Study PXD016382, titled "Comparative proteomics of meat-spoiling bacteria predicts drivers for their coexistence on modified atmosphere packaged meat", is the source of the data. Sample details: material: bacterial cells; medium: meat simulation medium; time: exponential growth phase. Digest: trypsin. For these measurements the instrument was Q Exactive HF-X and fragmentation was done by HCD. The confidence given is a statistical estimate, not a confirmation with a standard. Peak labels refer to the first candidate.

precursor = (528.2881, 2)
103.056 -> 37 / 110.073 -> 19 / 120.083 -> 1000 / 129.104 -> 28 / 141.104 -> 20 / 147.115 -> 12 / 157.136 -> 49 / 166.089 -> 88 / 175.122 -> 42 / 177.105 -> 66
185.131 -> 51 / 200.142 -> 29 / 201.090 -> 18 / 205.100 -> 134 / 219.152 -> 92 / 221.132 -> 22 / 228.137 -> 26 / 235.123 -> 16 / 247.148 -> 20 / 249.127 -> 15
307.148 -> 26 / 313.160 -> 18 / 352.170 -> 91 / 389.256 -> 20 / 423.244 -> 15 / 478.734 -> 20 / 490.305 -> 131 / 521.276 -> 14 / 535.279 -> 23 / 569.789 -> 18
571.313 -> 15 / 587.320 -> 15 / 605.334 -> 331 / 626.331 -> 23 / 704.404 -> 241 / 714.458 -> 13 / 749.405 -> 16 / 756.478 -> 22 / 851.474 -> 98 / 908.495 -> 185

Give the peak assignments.
120.083 (F immonium), 175.122 (y1), 177.105 (a2), 205.100 (b2), 219.152 (int(FV-CO)), 247.148 (int(FV)), 352.170 (b3), 389.256 (y3), 490.305 (y4), 587.320 (y5-H2O), 605.334 (y5), 704.404 (y6), 851.474 (y7), 908.495 (y8)

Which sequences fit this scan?
1. FGFVDTTLR	99%

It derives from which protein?
UTP--glucose-1-phosphate uridylyltransferase (galU, A0A1D2LPG8, Brochothrix thermosphacta), residues 258 to 266; the same sequence is also encoded elsewhere (other genes: 1).

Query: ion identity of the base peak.
m/z 120.083, ion F immonium, the immonium ion of phenylalanine.

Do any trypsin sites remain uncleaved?
None.

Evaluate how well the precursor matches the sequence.
The deviation from the calculated m/z of 528.2796 is +16.0 ppm.